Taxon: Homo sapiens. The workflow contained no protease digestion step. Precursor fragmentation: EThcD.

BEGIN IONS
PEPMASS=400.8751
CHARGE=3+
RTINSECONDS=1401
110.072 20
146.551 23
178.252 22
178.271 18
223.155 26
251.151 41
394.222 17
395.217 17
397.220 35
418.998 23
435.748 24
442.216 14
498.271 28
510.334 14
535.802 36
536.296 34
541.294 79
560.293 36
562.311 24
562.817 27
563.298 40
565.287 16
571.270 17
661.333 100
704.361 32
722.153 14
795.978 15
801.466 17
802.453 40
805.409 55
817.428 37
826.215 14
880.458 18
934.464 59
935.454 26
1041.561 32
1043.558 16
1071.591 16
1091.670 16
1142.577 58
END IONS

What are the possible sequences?
HLETYRRPE
Probability correct: 99%

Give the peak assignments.
immonium H (110.072); a2 (223.155); b2 (251.151); c3 (397.220); c4 (498.271); c8^2 (535.802); z4 (541.294); c5 (661.333); z5 (704.361); z6 (805.409); c6 (817.428); z7 (934.464); z7+H (935.454)

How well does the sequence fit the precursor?
The calculated value is m/z 400.8755, and the resulting error is -1.0 ppm.

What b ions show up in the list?
b2.